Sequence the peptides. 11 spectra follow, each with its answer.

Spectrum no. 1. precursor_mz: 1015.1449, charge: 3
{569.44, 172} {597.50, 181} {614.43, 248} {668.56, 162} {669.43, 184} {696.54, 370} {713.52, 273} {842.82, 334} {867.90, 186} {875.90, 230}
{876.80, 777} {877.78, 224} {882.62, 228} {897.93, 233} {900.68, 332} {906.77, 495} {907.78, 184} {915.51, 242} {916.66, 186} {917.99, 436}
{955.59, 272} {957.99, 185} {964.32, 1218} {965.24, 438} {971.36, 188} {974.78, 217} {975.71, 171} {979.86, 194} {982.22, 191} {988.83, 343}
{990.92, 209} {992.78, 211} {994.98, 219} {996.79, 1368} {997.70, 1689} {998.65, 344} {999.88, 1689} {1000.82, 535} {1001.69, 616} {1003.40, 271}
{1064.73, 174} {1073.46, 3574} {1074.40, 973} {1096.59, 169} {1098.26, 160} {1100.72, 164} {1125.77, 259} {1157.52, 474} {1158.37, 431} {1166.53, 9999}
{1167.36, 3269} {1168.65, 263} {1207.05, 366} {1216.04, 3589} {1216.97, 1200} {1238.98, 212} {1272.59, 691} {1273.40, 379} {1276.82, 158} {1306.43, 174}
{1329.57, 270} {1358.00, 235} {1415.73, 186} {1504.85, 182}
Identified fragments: 906.77 y16^2+ | 964.32 y17^2+ +D | 999.88 y18^2+ +A | 1073.46 y19^2+ +F | 1166.53 y20^2+ +W | 1216.04 y21^2+ +V | 1358.00 y24^2+ +GNL | 713.52 b7
Call: VDDGNLVWFADQGATSELHLENWNNAK, very high, 99%
Modifications: none | Calculated monoisotopic mass: 3042.4108 Da | Precursor error: +0.7 ppm | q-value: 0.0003

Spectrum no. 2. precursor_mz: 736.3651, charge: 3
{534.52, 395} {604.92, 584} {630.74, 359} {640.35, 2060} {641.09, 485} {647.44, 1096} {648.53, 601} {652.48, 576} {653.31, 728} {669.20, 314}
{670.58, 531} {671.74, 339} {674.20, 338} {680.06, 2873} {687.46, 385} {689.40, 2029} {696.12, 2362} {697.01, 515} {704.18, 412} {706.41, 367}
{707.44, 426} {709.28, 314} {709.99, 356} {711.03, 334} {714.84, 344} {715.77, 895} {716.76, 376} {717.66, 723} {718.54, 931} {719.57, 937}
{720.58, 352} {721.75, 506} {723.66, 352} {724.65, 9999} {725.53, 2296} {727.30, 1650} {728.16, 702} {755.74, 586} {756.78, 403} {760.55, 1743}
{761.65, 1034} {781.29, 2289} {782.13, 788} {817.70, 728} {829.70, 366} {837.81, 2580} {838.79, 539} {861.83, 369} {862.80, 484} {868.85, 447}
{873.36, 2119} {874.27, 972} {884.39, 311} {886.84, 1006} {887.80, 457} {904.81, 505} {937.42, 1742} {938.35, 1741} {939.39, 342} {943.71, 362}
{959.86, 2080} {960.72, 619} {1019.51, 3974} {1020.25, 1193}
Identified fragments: 696.12 y13^2+ | 724.65 y14^2+ +G | 781.29 y15^2+ +L | 837.81 y16^2+ +I | 873.36 y17^2+ +A | 937.42 y18^2+ +E | 647.44 b6 | 760.55 b7 +L | 648.53 b6 isotope | 761.65 b7 isotope
Call: GIYEAILGSGDEFPPM(ox)RPGGK, high, 90%
Modifications: oxidation on M16 | Calculated monoisotopic mass: 2206.0729 Da | Precursor error: +0.3 ppm | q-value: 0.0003

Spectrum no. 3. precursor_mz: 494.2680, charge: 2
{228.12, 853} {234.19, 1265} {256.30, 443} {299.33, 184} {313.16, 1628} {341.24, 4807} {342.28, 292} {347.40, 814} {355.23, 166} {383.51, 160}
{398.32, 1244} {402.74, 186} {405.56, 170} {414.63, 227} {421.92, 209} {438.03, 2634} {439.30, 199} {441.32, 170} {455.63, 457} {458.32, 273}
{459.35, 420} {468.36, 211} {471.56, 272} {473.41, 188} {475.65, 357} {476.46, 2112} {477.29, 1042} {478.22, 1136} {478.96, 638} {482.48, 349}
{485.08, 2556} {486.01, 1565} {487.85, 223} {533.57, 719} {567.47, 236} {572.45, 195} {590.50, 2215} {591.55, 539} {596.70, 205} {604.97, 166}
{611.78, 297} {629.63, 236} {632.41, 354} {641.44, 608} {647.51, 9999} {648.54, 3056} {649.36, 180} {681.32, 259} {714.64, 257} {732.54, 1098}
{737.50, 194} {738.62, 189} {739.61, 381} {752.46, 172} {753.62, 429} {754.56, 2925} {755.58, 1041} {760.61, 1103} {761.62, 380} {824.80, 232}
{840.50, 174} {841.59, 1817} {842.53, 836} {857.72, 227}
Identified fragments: 234.19 y2 +SK | 347.40 y3 +L | 533.57 y4 +W | 590.50 y5 +G | 647.51 y6 +G | 760.61 y7 +L | 438.03 y8^2+ +N | 228.12 b2 +(ac)-AN | 341.24 b3 +L | 398.32 b4 +G | 641.44 b6 +GW | 754.56 b7 +L | 841.59 b8 +S | 591.55 y5 isotope | 648.54 y6 isotope | 755.58 b7 isotope | 761.62 y7 isotope | 842.53 b8 isotope
Call: (ac)-ANLGGWLSK, very high, 99%
Modifications: acetylation on the N-terminus | Calculated monoisotopic mass: 986.5185 Da | Precursor error: +3.0 ppm | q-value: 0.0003

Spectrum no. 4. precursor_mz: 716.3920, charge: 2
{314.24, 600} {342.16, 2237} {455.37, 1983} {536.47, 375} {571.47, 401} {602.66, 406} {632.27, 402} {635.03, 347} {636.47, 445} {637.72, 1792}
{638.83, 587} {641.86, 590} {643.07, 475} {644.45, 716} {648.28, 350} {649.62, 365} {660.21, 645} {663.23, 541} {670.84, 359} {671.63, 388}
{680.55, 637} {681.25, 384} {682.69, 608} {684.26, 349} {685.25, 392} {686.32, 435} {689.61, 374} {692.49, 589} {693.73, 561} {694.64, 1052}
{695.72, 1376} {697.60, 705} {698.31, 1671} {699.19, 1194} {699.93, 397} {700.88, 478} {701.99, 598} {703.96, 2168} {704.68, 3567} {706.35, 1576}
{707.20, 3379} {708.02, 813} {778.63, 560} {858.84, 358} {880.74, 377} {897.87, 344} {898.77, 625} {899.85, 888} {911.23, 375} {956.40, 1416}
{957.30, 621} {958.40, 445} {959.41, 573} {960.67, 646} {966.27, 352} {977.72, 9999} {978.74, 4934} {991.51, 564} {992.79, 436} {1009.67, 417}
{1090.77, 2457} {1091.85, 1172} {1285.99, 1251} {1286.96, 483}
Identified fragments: 536.47 y4 | 637.72 y5 +T | 880.74 y7 +NE | 977.72 y8 +P | 1090.77 y9 +L | 602.66 y10^2+ +I | 660.21 y11^2+ +D | 342.16 b3 +(ac)-ADI | 455.37 b4 +L | 1009.67 b9 | 1285.99 b11 +YI | 960.67 y8-NH3 | 649.62 b6-NH3 | 778.63 b7-NH3 | 991.51 b9-H2O | 992.79 b9-NH3 | 314.24 a3 | 707.20 parent-H2O^2+ | 638.83 y5 isotope | 978.74 y8 isotope | 1091.85 y9 isotope | 1286.96 b11 isotope
Call: (ac)-ADILPNETIYIK, very high, 99%
Modifications: acetylation on the N-terminus | Calculated monoisotopic mass: 1430.7657 Da | Precursor error: +2.6 ppm | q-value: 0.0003

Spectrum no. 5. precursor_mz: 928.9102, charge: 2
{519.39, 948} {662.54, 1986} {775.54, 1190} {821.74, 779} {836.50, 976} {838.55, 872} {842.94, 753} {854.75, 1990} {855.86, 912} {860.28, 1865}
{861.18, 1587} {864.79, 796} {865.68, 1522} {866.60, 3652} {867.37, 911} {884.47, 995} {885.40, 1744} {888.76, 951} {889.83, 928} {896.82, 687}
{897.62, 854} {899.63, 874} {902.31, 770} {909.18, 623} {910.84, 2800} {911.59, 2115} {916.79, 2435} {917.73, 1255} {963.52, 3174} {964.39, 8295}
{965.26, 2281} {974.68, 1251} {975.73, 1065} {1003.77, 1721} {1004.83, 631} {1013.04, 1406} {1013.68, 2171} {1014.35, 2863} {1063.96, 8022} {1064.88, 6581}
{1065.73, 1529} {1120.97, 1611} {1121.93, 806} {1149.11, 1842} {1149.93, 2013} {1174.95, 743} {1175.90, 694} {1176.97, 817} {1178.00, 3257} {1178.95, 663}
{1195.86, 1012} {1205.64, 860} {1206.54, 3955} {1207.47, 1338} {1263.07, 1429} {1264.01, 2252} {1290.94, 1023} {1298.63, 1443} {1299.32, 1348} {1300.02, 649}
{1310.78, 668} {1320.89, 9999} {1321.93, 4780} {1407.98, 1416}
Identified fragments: 662.54 y5 | 775.54 y6 +I | 888.76 y7 +I | 1003.77 y8 +D | 1320.89 y11 +PGY | 1407.98 y12 +S | 821.74 y14^2+ +M(ox)S | 854.75 b9 | 1195.86 b12 +DII | 1310.78 b13 +D | 519.39 b6-H2O | 836.50 b9-H2O | 855.86 b9 isotope | 1004.83 y8 isotope | 1321.93 y11 isotope
Call: GASM(ox)SSPGYDIIDEWGR, very high, 99%
Modifications: oxidation on M4 | Calculated monoisotopic mass: 1855.8047 Da | Precursor error: +0.6 ppm | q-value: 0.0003 | Protein's organism: Selaginella moellendorffii

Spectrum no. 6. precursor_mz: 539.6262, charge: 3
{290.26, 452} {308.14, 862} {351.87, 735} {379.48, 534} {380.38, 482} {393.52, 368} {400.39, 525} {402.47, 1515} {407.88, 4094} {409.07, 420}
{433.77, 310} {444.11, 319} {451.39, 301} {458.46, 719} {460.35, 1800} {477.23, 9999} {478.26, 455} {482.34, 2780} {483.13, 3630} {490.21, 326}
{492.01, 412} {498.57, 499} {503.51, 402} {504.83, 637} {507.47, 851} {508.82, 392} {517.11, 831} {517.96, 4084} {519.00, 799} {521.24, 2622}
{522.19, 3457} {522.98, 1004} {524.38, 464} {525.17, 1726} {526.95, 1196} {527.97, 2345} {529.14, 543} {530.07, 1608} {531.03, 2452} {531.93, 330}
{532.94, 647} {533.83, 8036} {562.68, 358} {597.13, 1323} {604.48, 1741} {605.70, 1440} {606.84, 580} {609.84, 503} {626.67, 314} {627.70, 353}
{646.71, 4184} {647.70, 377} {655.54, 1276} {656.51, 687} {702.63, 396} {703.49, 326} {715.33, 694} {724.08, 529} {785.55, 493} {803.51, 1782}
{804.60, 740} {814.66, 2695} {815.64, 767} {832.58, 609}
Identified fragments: 400.39 y4 | 604.48 y6 +GF | 814.66 y8 +PL | 407.88 y8^2+ | 655.54 y13^2+ | 724.08 y14^2+ +H | 483.13 y14^3+ | 308.14 b3 +GIH | 803.51 b8 | 402.47 b8^2+ | 507.47 b10^2+ +PL | 597.13 y12-H2O^2+ | 526.95 y10^2+ or b11-H2O^2+ | 533.83 parent-H2O^3+ | 804.60 b8 isotope | 815.64 y8 isotope
Call: GIHVSAHTPLGFPGAR, very high, 99%
Modifications: none | Calculated monoisotopic mass: 1615.8583 Da | Precursor error: -0.9 ppm | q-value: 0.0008

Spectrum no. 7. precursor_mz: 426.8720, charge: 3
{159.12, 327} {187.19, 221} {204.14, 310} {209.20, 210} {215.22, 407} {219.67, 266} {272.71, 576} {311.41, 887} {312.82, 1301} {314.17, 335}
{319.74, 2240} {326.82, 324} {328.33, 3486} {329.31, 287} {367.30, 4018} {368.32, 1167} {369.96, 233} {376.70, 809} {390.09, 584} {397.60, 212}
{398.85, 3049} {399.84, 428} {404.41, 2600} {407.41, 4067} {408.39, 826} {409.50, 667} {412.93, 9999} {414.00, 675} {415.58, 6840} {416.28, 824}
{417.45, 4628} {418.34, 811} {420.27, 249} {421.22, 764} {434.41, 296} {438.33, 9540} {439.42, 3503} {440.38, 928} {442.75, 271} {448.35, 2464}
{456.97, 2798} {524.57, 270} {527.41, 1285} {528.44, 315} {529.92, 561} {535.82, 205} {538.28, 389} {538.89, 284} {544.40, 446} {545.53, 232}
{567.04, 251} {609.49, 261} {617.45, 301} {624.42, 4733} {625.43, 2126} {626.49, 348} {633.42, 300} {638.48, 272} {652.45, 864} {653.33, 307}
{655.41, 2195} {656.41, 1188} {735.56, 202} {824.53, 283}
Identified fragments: 204.14 y2 +GK | 367.30 y3 +Y | 438.33 y4 +A | 624.42 y5 +W | 312.82 y5^2+ | 376.70 y6^2+ +Q | 535.82 y9^2+ +FGN | 209.20 b2 +AH | 527.41 b5 +FGN | 655.41 b6 +Q | 456.97 b8^2+ +WA | 538.28 b9^2+ +Y | 567.04 b10^2+ +G | 187.19 y2-NH3 | 420.27 y4-H2O | 328.33 b6^2+ or a3 | 159.12 imm. W | 368.32 y3 isotope | 439.42 y4 isotope | 528.44 b5 isotope | 625.43 y5 isotope | 656.41 b6 isotope
Call: AHFGNQWAYGK, very high, 99%
Modifications: none | Calculated monoisotopic mass: 1277.5942 Da | Precursor error: +0.0 ppm | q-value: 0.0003

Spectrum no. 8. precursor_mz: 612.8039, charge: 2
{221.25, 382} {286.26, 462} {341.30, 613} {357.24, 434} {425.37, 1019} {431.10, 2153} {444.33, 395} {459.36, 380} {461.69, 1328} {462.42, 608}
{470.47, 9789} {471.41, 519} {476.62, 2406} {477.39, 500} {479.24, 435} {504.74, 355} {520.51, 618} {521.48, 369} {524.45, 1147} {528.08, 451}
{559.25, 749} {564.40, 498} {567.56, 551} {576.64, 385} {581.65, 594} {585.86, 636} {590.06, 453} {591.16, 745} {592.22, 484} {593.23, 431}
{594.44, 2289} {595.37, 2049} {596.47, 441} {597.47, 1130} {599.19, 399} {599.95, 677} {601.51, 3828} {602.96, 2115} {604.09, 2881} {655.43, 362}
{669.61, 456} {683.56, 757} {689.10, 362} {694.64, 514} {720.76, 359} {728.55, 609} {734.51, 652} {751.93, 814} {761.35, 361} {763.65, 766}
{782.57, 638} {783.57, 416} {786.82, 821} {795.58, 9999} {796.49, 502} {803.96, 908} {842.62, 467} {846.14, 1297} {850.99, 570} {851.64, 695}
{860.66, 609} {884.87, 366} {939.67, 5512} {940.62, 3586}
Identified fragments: 425.37 y3 +SYR | 524.45 y4 +V | 728.55 y6 +GF | 842.62 y7 +N | 939.67 y8 +P | 470.47 y8^2+ | 286.26 b3 +EGV | 683.56 b7-H2O | 782.57 b8-H2O | 604.09 parent-H2O^2+ | 940.62 y8 isotope
Call: EGVPNGFVSYR, high, 95%
Modifications: none | Calculated monoisotopic mass: 1223.5935 Da | Precursor error: -0.2 ppm | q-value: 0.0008

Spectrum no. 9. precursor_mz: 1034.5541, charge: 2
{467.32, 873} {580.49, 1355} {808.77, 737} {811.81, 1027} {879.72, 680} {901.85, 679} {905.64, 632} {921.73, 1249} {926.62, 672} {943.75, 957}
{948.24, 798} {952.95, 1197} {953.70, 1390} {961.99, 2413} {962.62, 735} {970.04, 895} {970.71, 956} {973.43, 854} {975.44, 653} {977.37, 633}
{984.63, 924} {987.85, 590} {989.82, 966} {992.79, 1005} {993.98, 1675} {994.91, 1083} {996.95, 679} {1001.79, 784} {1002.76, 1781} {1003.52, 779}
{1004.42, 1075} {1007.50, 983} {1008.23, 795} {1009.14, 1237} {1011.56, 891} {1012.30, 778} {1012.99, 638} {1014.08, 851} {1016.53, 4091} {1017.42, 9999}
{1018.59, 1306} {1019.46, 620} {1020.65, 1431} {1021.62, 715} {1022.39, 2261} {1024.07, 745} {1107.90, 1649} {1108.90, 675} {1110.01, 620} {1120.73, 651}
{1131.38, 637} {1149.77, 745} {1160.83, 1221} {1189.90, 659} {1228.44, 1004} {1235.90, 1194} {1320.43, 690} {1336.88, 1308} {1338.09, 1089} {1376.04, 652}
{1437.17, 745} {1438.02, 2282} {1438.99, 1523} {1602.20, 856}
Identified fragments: 467.32 y3 +EYR | 580.49 y4 +I | 808.77 y6 +DI | 879.72 y7 +A | 992.79 y8 +L | 1107.90 y9 +D | 1235.90 y10 +Q | 1336.88 y11 +T | 1438.02 y12 +T | 921.73 y16^2+ | 1189.90 b11 | 1376.04 b13 +AD | 1602.20 b15 +II | 943.75 b9-H2O | 1108.90 y9 isotope | 1438.99 y12 isotope
Call: LIFGTVTTQDLADIIEYR, very high, 99%
Modifications: none | Calculated monoisotopic mass: 2067.0888 Da | Precursor error: +2.3 ppm | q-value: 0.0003 | Protein's organism: Selaginella moellendorffii

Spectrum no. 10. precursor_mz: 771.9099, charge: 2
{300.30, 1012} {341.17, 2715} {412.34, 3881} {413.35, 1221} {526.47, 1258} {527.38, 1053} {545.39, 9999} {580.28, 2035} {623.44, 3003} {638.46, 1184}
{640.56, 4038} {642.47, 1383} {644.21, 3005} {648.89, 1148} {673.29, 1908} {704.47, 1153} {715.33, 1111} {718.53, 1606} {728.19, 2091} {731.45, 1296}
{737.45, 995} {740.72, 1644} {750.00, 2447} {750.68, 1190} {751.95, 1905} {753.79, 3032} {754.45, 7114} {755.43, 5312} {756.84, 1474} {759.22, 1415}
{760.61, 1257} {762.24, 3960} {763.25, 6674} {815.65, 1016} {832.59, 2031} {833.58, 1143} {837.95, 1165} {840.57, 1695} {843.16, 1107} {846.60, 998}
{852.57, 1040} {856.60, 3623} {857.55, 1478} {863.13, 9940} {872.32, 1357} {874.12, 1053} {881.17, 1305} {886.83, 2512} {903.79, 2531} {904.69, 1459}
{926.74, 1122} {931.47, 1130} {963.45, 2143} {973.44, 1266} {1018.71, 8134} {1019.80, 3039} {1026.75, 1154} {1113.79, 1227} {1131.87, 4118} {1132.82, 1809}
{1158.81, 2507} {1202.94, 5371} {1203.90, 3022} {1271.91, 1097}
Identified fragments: 718.53 y7 | 832.59 y8 +N | 903.79 y9 +A | 1018.71 y10 +D | 1131.87 y11 +I | 1202.94 y12 +A | 341.17 b3 +(ac)-AQV | 412.34 b4 +A | 640.56 b6 +ID | 815.65 y8-NH3 | 1113.79 y11-H2O | 623.44 b6-NH3 | 763.25 parent-H2O^2+ | 413.35 b4 isotope | 833.58 y8 isotope | 904.69 y9 isotope | 1019.80 y10 isotope | 1132.82 y11 isotope | 1203.90 y12 isotope
Call: (ac)-AQVAIDANGVESAKK, very high, 99%
Modifications: acetylation on the N-terminus | Calculated monoisotopic mass: 1541.8049 Da | Precursor error: +0.2 ppm | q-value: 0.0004

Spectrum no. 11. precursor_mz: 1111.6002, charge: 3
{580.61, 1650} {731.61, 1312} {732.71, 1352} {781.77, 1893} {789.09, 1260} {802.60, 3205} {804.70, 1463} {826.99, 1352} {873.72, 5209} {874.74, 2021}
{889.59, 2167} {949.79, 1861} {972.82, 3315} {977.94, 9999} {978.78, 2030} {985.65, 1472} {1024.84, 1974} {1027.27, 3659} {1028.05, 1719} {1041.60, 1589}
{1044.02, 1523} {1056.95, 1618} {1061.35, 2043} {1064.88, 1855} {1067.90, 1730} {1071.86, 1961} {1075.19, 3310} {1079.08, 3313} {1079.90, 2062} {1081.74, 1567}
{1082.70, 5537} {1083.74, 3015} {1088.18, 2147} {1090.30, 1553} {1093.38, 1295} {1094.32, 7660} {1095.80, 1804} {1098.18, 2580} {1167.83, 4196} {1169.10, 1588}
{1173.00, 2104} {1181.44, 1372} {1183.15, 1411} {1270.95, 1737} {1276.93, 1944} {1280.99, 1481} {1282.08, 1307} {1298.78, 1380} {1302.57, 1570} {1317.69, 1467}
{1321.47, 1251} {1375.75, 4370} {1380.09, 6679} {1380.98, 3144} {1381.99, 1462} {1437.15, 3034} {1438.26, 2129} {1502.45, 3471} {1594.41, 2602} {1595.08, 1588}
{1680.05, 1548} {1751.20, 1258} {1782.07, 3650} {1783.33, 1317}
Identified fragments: 731.61 y6 | 802.60 y7 +A | 873.72 y8 +A | 972.82 y9 +V | 1071.86 y10 +V | 1270.95 y12 +QA | 826.99 y16^2+ | 977.94 y19^2+ +GDE | 1027.27 y20^2+ +V | 1276.93 y24^2+ | 781.77 b7 | 1167.83 b10 +EQE | 1280.99 b11 +I | 1380.09 b12 +V | 1437.15 b13 +G | 1181.44 b22^2+ | 1782.07 y17 or b16 | 874.74 y8 isotope | 1282.08 b11 isotope | 1380.98 b12 isotope | 1438.26 b13 isotope
Call: NIDILLVEQEIVGDETPAIQAVVAADQELVK, high, 90%
Modifications: none | Calculated monoisotopic mass: 3331.7763 Da | Precursor error: +0.8 ppm | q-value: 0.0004

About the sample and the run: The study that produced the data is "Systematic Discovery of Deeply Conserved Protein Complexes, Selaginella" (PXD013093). The sample was sourced from Selaginella moellendorffii. Proteins were cut into peptides with trypsin. The measurements were made on Orbitrap Fusion Lumos. Expect fragment mass errors of up to 0.5 m/z.